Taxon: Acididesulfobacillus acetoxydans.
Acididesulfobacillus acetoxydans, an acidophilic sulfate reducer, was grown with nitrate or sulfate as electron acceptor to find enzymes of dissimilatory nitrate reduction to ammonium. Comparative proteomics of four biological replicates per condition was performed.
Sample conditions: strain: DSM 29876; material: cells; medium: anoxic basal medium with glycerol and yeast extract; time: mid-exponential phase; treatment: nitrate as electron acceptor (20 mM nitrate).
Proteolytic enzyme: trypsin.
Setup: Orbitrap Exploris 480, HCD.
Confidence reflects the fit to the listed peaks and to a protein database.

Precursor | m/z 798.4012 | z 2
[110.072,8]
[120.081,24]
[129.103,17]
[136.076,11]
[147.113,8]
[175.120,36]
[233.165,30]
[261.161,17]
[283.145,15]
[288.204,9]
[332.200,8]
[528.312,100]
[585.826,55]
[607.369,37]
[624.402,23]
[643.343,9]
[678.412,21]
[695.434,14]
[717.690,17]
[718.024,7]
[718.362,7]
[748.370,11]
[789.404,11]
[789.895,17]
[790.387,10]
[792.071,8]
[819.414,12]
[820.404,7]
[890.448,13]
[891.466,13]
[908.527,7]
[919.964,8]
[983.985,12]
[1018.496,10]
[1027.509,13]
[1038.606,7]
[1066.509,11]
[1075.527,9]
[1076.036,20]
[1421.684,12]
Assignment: YFDDFNVAPPVRR
Estimated confidence: good, 90%
Other contenders: none
Mods: none; Theoretical neutral mass: 1594.7892 Da; Precursor mass error: -0.9 ppm; Backbone bonds with an ion: 6 of 12; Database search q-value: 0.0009; Protein match: DsrC-like domain (DEACI_0677, A0A8S0W1W2); Location: 55-67; Species: Acididesulfobacillus acetoxydans; Measured neutral mass: 1594.788 Da
Annotated peaks:
m/z 120.081: imm F
m/z 136.076: imm Y
m/z 175.120: y1
m/z 283.145: a2
m/z 528.312: y9²⁺
m/z 585.826: y10²⁺
m/z 607.369: y5-NH3
m/z 624.402: y5
m/z 643.343: y11²⁺
m/z 678.412: y6-NH3
m/z 695.434: y6
m/z 789.404: precursor-H2O²⁺
m/z 789.895: precursor-NH3²⁺
m/z 1038.606: y9-NH3
m/z 1421.684: b12